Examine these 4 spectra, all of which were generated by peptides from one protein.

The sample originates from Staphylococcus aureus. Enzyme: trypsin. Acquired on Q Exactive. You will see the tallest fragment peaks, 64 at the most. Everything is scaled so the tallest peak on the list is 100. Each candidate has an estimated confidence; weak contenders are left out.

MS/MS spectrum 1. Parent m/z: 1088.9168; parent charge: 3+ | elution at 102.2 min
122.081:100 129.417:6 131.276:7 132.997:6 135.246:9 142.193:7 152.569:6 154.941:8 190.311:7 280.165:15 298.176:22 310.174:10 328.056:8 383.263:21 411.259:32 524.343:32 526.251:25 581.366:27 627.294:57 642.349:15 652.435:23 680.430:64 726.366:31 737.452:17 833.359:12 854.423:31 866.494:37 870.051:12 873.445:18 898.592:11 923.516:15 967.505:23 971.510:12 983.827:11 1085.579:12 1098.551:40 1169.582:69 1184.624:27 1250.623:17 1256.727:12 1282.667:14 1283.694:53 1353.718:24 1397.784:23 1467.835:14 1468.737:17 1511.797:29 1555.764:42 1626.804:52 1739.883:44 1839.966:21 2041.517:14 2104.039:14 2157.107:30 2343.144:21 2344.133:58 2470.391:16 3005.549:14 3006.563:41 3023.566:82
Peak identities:
310.174 y2
526.251 y4
627.294 y5
726.366 y6
854.423 y7
967.505 y8
1098.551 y9
1169.582 y10
1282.667 y11
1353.718 y12
1468.737 y13
1555.764 y14
1626.804 y15
1739.883 y16
2157.107 y20
2343.144 y22
1511.797 y29^2
3005.549 y29-17
280.165 internal SPL-18
298.176 internal SPL
383.263 internal LLGV
411.259 internal SPLL
3006.563 y29-17 isotope
Sequences that fit: {"NKSPLLLGVGEGFNVIASDALAMLQVTSEYK": 0.90}

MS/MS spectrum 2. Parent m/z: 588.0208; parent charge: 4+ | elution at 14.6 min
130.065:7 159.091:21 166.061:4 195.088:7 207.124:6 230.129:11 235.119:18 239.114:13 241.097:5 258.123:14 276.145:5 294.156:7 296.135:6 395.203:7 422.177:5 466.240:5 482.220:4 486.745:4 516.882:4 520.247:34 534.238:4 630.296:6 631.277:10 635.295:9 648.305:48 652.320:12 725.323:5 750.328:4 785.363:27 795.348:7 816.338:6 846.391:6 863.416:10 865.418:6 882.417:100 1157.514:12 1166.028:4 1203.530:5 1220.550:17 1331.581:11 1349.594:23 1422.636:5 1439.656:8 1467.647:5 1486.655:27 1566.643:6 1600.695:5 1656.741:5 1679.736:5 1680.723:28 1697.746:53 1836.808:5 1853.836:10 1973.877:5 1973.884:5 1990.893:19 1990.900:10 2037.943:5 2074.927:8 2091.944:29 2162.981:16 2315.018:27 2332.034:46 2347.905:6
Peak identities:
520.247 y5
648.305 y6
785.363 y7
882.417 y8
1220.550 y11
1349.594 y12
1486.655 y13
1600.695 y14
534.238 y14^3
1697.746 y15
1853.836 y17
1990.900 y18
2091.944 y19
2162.981 y20
258.123 b2
652.320 b6
863.416 b8
1467.647 b13
630.296 y6-18
631.277 y6-17
1203.530 y11-17
1331.581 y12-18
1679.736 y15-18
1680.723 y15-17
1836.808 y17-17
1973.877 y18-17
2074.927 y19-17
846.391 b8-17
725.323 b13-18^2
230.129 a2
1439.656 a13
195.088 internal HG
207.124 internal HP-28
235.119 internal HP
239.114 internal TH
294.156 internal HGV
296.135 internal THG
395.203 internal THGV
159.091 imm. W
Sequences that fit: {"WATHGVPNHENSHPHQSSNGR": 0.99}

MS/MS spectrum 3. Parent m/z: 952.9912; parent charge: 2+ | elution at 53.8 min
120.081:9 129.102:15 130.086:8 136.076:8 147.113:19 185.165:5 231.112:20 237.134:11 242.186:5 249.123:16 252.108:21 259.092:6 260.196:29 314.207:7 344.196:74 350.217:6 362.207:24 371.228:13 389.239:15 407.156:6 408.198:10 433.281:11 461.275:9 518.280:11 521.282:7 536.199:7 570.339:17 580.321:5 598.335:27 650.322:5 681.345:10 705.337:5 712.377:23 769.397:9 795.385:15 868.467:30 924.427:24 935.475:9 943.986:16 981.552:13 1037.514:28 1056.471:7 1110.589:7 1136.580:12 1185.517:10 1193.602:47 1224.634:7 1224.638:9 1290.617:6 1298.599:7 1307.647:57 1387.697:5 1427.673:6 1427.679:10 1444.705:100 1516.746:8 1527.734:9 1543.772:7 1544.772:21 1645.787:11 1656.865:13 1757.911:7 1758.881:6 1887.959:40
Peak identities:
147.113 y1
260.196 y2
389.239 y3
518.280 y4
681.345 y5
795.385 y6
924.427 y7
1037.514 y8
1136.580 y9
1193.602 y10
1307.647 y11
1444.705 y12
1543.772 y13
1656.865 y14
1757.911 y15
249.123 b2
362.207 b3
461.275 b4
598.335 b5
712.377 b6
769.397 b7
868.467 b8
981.552 b9
1110.589 b10
1224.638 b11
1387.697 b12
1516.746 b13
1645.787 b14
1758.881 b15
129.102 y1-18
130.086 y1-17
242.186 y2-18
371.228 y3-18
1290.617 y11-17
1427.679 y12-17
231.112 b2-18
344.196 b3-18
580.321 b5-18
433.281 a4
570.339 a5
943.986 prec-18^2
237.134 internal VH
252.108 internal HN
259.092 internal EE
314.207 internal TLV
350.217 internal LVH
407.156 internal ENY
408.198 internal VHNG
536.199 internal ENYE
120.081 imm. F
136.076 imm. Y
Sequences that fit: {"FTLVHNGVIENYEELK": 0.99}

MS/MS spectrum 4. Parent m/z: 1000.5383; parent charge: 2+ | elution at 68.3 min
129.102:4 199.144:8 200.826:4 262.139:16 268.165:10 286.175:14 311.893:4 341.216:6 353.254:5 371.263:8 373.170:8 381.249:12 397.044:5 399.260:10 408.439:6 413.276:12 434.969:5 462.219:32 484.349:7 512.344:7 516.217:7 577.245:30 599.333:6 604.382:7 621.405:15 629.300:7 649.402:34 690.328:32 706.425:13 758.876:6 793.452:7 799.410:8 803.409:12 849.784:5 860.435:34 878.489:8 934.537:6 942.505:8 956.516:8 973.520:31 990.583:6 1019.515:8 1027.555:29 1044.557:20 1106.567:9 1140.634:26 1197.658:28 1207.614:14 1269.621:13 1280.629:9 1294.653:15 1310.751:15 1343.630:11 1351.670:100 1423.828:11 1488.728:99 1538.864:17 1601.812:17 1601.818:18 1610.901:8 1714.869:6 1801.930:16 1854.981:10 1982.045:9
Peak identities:
262.139 y2
462.219 y4
577.245 y5
690.328 y6
803.409 y7
860.435 y8
973.520 y9
1044.557 y10
1207.614 y11
1294.653 y12
1351.670 y13
1488.728 y14
1601.818 y15
1801.930 y17
199.144 b2
286.175 b3
399.260 b4
512.344 b5
649.402 b6
706.425 b7
793.452 b8
956.516 b9
1027.555 b10
1140.634 b11
1197.658 b12
599.333 b12^2
1310.751 b13
1423.828 b14
1538.864 b15
129.102 y1-18
373.170 y3-18
268.165 b3-18
381.249 b4-18
371.263 a4
484.349 a5
621.405 a6
413.276 internal VSLL
Sequences that fit: {"VVSLLHGSYALGLLDAEDK": 0.99}

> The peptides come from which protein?
Glutamine--fructose-6-phosphate aminotransferase [isomerizing] (glmS, P64227).

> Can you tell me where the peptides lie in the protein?
WATHGVPNHENSHPHQSSNGR (74-94), FTLVHNGVIENYEELK (95-110), VVSLLHGSYALGLLDAEDK (149-167), NKSPLLLGVGEGFNVIASDALAMLQVTSEYK (175-205).

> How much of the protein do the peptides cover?
87 out of 601 residues (14%).